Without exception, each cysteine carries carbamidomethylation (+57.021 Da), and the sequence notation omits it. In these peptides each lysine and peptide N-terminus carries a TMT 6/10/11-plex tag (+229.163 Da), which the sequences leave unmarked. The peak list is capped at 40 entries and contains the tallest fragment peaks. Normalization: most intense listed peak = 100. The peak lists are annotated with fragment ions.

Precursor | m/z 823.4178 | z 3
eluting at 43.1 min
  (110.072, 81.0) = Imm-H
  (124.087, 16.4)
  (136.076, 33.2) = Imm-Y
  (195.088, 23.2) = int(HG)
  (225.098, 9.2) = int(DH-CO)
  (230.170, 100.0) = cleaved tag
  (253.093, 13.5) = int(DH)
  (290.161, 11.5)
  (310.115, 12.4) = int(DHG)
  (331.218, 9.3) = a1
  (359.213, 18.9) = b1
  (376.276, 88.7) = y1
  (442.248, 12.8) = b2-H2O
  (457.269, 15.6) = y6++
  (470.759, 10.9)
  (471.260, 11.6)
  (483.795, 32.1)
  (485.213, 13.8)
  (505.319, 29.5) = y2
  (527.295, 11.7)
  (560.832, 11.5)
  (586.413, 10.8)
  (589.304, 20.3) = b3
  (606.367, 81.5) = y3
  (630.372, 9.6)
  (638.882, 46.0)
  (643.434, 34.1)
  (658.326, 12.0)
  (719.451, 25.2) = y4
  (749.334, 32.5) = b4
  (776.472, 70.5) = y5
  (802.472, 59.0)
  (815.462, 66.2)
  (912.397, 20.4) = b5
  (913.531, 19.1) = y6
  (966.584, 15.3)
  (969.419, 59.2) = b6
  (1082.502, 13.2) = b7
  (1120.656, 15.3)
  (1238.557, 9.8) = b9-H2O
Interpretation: ETECYGLSSLADHGITEK
Certainty: 99%
PTMs: only the fixed ones
Molecular formula: C100[13C]8H172N24[15N]2O37S
Explained intensity: 67%
Bond coverage: 12 of 17
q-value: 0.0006
Source protein: Protein phosphatase 1 regulatory subunit 3A (Ppp1r3a, Q99MR9)
Taxon: Mus musculus
Neutral mass: 2467.232 Da
Order not fixed by the main ion series: T2-E3, S8-D12

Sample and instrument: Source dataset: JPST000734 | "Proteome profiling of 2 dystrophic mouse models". Sample from Mus musculus. Sample conditions: strain: C57BL/6 background; material: tibialis anterior muscle; health: mixed: healthy and Duchenne muscular dystrophy models; time: 80 weeks of age; multiplexed genotypes: wild type, mdx, mdx52 (3 mice each); fraction: IEF fraction 40. Digestion of the proteins employed trypsin. Spectra were recorded on Q Exactive using HCD fragmentation.